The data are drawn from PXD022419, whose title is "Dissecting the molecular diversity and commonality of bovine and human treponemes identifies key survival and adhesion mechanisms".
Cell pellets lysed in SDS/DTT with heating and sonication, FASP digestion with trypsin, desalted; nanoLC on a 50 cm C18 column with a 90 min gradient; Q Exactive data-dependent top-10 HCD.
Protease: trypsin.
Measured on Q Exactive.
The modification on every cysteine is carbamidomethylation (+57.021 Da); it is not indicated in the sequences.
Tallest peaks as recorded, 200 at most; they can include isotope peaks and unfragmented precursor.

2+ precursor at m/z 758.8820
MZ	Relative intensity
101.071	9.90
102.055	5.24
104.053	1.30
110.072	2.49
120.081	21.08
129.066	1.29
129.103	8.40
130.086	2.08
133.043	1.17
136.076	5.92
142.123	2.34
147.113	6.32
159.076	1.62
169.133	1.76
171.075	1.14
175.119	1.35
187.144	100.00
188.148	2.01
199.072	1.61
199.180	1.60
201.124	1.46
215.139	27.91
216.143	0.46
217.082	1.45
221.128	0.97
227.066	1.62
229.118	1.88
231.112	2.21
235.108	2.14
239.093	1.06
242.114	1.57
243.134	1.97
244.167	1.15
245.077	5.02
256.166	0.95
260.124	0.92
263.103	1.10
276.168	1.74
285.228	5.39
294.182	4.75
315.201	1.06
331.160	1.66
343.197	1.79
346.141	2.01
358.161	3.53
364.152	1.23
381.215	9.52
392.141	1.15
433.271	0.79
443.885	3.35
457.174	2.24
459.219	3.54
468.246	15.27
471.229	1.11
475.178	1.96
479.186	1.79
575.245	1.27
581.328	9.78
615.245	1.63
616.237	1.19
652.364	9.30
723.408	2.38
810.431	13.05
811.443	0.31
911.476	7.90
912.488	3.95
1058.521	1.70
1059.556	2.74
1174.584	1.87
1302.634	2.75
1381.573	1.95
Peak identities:
| m/z | ion |
|---|---|
| 102.055 | imm. E |
| 120.081 | imm. F |
| 129.103 | y1-H2O |
| 130.086 | y1-NH3 |
| 147.113 | y1 |
| 159.076 | internal SA |
| 187.144 | a2 |
| 188.148 | a2+i |
| 201.124 | internal LS |
| 215.139 | b2 |
| 216.143 | b2+i |
| 217.082 | internal ED-CO |
| 227.066 | internal ED-H2O |
| 235.108 | internal SF |
| 242.114 | internal TSA-H2O |
| 243.134 | internal LE |
| 245.077 | internal ED |
| 256.166 | internal AAL |
| 260.124 | internal TSA |
| 263.103 | internal DF |
| 294.182 | y2 |
| 331.160 | internal TSAA |
| 343.197 | internal SAAL |
| 346.141 | internal DFT-H2O |
| 358.161 | internal LED |
| 364.152 | internal DFT |
| 381.215 | y3 |
| 468.246 | y4 |
| 581.328 | y5 |
| 652.364 | y6 |
| 723.408 | y7 |
| 810.431 | y8 |
| 911.476 | y9 |
| 1302.634 | y12 |
Leading candidate: TLEDFTSAALSSFK
Probability: 99%
Elemental formula: C68H105N15O24; Calculated monoisotopic mass: 1515.7457 Da; Explained intensity: 78%; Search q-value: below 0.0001; Protein: Uncharacterized protein (FUT82_00250, A0A0B7H3D7); Protein positions: 226-239; Order taken from the database: T1-L2, E3-F5